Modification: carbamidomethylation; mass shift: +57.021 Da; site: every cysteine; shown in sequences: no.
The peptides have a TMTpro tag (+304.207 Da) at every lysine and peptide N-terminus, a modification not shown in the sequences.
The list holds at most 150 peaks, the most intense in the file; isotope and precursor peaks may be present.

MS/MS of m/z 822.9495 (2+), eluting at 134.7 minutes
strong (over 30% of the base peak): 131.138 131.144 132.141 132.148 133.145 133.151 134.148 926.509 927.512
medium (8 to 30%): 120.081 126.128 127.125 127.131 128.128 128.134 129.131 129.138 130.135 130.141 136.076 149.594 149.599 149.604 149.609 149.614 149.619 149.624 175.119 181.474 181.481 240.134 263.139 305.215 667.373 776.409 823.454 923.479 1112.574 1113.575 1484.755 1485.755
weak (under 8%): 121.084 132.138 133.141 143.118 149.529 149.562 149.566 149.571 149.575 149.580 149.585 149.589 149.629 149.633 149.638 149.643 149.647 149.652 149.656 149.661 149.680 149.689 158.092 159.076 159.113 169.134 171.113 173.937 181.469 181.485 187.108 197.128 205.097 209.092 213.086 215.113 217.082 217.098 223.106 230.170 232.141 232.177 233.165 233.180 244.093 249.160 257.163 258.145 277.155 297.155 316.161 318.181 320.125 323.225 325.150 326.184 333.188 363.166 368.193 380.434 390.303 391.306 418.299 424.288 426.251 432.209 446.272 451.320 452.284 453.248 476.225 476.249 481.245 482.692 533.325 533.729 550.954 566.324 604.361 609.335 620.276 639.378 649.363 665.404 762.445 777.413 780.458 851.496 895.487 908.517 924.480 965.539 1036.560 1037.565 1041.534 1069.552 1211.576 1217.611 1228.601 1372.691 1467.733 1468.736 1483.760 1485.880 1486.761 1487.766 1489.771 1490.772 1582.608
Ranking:
1. LDADGFLYITGR (prob. 0.99)
Modified residues: only the fixed ones | Chemical formula: C69[13C]7H118N16[15N]2O22 | Calculated mass: 1643.8844 Da | Explained intensity: 54% | Cleavages seen: 11 of 11 | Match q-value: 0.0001 | Precursor neutral mass: 1643.884 Da | Order taken from the database: none
Ion assignments: 120.081 = immonium F | 121.084 = immonium F M+1 | 126.128 = reporter | 127.125 = reporter | 127.131 = reporter | 128.128 = reporter | 128.134 = reporter | 129.131 = reporter | 129.138 = reporter | 130.135 = reporter | 130.141 = reporter | 131.138 = reporter | 131.144 = reporter | 132.138 = reporter | 132.141 = reporter | 132.148 = reporter | 133.141 = reporter | 133.145 = reporter | 133.151 = reporter | 134.148 = reporter | 136.076 = immonium Y | 158.092 = y1-NH3 | 175.119 = y1 | 215.113 = y2-NH3 | 232.141 = y2 | 244.093 = internal ADG | 305.215 = tag ion | 316.161 = y3-NH3 | 318.181 = internal GFL | 320.125 = internal DGF | 333.188 = y3 | 390.303 = a1 | 418.299 = b1 | 446.272 = y4 | 481.245 = internal GFLY | 533.325 = b2 | 604.361 = b3 | 609.335 = y5 | 776.409 = b5 | 777.413 = b5 M+1 | 895.487 = a6 | 923.479 = b6 | 924.480 = b6 M+1 | 926.509 = y8 | 1036.560 = b7 | 1041.534 = y9 | 1112.574 = y10

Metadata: The study covers Homo sapiens and Mus musculus. Proteins were proteolysed with trypsin. MS instrument: Orbitrap Eclipse | fragmentation: HCD.